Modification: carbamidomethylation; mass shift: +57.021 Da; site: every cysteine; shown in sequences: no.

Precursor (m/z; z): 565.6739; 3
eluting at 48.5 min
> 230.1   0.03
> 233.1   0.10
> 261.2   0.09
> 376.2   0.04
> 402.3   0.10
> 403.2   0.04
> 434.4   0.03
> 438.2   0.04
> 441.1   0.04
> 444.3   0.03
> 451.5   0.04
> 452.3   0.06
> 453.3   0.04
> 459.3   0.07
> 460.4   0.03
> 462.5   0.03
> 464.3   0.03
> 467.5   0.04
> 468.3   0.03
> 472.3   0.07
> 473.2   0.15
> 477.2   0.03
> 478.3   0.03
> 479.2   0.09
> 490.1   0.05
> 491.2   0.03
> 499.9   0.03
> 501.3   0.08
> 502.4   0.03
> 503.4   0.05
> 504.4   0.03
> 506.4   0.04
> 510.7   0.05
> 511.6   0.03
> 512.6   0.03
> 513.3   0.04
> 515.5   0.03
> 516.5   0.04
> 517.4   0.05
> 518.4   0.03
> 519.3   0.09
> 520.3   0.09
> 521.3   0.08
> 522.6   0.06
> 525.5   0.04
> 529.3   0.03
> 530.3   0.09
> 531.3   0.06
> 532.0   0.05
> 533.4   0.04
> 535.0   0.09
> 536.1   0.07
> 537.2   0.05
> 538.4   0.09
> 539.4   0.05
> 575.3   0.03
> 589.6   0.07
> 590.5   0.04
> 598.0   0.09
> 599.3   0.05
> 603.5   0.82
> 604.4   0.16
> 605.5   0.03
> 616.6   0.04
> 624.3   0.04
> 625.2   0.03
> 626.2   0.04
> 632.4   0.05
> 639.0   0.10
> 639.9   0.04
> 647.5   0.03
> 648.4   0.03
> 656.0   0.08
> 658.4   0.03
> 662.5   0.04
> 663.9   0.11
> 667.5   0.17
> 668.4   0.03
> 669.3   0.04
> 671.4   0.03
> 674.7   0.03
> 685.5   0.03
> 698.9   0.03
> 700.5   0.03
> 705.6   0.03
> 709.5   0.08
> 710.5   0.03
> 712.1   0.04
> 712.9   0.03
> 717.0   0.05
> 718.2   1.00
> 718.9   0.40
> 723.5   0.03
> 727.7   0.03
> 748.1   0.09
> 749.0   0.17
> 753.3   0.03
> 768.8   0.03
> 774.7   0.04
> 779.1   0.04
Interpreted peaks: 402.3: y4, 501.3: y5 +V, 519.3: y10^2+, 603.5: y12^2+ +PA, 667.5: y13^2+ +Q, 718.2: y14^2+ +T, 479.2: y14^3+, 261.2: b2 +FL, 598.0: b11^2+, 233.1: a2, 473.2: b4-NH3 or y14-H2O^3+, 403.2: y4 isotope, 502.4: y5 isotope
Leading candidate: FLTQPARPIAVVVAGR [99%]
PTMs: none
Monoisotopic mass: 1693.9992 Da
Error: +0.4 ppm
Intensity explained: 39%
Protein's organism: Trypanosoma cruzi
Observed mass: 1694.000 Da
Order not fixed by the main ion series: F1-L2, P5-A6, R7-V11, V13-R16

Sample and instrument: Sample origin: Trypanosoma cruzi Dm28c. Proteins were cut into peptides with trypsin. Spectrometer: LTQ Orbitrap XL ETD. Low-resolution MS/MS; allow 0.5 m/z on fragment masses.